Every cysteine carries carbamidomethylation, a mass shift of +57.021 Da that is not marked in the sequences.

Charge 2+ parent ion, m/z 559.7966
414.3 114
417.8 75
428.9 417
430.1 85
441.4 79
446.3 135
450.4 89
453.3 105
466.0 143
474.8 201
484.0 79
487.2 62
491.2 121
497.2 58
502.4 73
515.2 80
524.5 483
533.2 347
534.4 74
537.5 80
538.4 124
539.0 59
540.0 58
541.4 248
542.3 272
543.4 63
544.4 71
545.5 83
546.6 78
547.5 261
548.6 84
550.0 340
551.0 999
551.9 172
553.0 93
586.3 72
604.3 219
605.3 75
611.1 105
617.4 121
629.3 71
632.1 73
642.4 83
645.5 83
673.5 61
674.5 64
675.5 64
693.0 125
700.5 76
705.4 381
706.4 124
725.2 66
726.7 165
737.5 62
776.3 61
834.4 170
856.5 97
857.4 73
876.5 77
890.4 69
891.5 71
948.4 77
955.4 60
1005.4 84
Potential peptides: {"LGNETASWIK": "confident, 99%"}
Chemical formula: C50H79N13O16
Calculated monoisotopic mass: 1117.5768 Da
Error: +1.7 ppm
Explained intensity: 37%
Bonds covered: 7 of 9
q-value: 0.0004
Protein match: Transmembrane protein 11 (CGI_10005035, K1PX08)
Protein positions: 21-30
Neutral mass: 1117.579 Da
What each peak is:
414.3 114 b4
417.8 75 y7++
428.9 417 ?
430.1 85 ?
441.4 79 ?
446.3 135 y3
450.4 89 ?
453.3 105 ?
466.0 143 ?
474.8 201 y8++
484.0 79 ?
487.2 62 a5
491.2 121 ?
497.2 58 b5-H2O
502.4 73 ?
515.2 80 b5
524.5 483 ?
533.2 347 y4
534.4 74 ?
537.5 80 ?
538.4 124 ?
539.0 59 ?
540.0 58 ?
541.4 248 ?
542.3 272 ?
543.4 63 ?
544.4 71 ?
545.5 83 ?
546.6 78 ?
547.5 261 ?
548.6 84 ?
550.0 340 ?
551.0 999 prec-H2O++
551.9 172 ?
553.0 93 ?
586.3 72 ?
604.3 219 y5
605.3 75 y5 isotope
611.1 105 ?
617.4 121 ?
629.3 71 ?
632.1 73 ?
642.4 83 ?
645.5 83 ?
673.5 61 ?
674.5 64 ?
675.5 64 ?
693.0 125 ?
700.5 76 ?
705.4 381 y6
706.4 124 y6 isotope
725.2 66 ?
726.7 165 ?
737.5 62 ?
776.3 61 ?
834.4 170 y7
856.5 97 ?
857.4 73 ?
876.5 77 ?
890.4 69 ?
891.5 71 ?
948.4 77 y8
955.4 60 b9-NH3
1005.4 84 y9

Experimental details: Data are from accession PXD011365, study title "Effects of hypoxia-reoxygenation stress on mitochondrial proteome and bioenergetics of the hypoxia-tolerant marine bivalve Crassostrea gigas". The sample material stems from Magallana gigas. The sample: material: gill mitochondria; extract: phosphoprotein-enriched mitochondrial proteins. Proteins were digested with trypsin. Low-resolution MS/MS; allow 0.5 m/z on fragment masses.